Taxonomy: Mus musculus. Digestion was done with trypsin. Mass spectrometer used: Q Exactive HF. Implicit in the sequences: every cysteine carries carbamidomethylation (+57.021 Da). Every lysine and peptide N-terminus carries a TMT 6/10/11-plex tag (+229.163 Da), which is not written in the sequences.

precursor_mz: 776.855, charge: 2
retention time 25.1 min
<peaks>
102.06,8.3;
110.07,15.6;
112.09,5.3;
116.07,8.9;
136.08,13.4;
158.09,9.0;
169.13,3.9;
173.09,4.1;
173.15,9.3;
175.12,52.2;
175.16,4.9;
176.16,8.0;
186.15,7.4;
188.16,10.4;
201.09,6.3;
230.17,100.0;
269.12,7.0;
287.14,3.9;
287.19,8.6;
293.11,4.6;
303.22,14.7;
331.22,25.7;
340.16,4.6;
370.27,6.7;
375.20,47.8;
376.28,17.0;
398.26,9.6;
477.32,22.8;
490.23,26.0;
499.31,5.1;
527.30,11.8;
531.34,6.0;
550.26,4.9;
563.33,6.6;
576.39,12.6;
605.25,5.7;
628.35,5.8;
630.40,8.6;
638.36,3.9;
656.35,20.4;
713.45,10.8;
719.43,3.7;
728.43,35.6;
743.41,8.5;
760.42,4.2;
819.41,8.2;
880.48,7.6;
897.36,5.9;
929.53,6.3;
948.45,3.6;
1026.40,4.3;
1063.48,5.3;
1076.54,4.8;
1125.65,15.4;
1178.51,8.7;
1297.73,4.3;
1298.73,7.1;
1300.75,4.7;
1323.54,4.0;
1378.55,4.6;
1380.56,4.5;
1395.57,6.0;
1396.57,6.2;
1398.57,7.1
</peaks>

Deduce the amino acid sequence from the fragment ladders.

Precursor m/z = 776.855, charge = 2+, neutral mass = 1551.695 Da.

y ions read from the C-terminal end; the starting point is water plus a proton (19.018):
y1 175.12: +156.10 = R
y3 375.20: +200.08 = maybe A + E; order not shown
y4 490.23: +115.03 = D
y5 605.25: +115.02 = D
y7 897.36: +292.11 = maybe E + Y; order not shown
y8 1026.40: +129.04 = E
MH+ minus the last y ion: 526.30 = a gap, not read here

b series read N-terminus first; origin at a proton (1.007):
b2 398.26: +397.25 = maybe A + P, after taking off the terminal +229.16; order not shown
b3 527.30: +129.04 = E
b4 656.35: +129.05 = E
b5 819.41: +163.06 = Y
b6 948.45: +129.04 = E
b7 1063.48: +115.03 = D
b8 1178.51: +115.03 = D
From the final b ion to the full peptide (MH+, water subtracted): 356.18 = a gap, not read here

So far the sequence reads (397.25 Da)EEYEDD(200.08 Da)R, with masses in place of the unread parts.

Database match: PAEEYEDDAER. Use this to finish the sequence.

397.25 Da is [TMT6plex]-PA, whose residues add up to 397.253.
200.08 Da is AE, whose residues add up to 200.080.
Its calculated mass is 1551.689 Da, and the precursor gives 1551.695.

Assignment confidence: 99%
Fragment ions: 230.17 [tag ion], 175.12 [y1], 375.20 [y3], 490.23 [y4], 656.35 [b4], 136.08 [immonium Y], 527.30 [b3], 398.26 [b2], 158.09 [y1-NH3], 1178.51 [b8], 102.06 [immonium E], 819.41 [b5], 370.27 [a2], 897.36 [y7], 628.35 [a4], 605.25 [y5], 112.09 [immonium R-NH3], 1063.48 [b7], 499.31 [a3], 1026.40 [y8], 287.14 [y2-NH3], 948.45 [b6]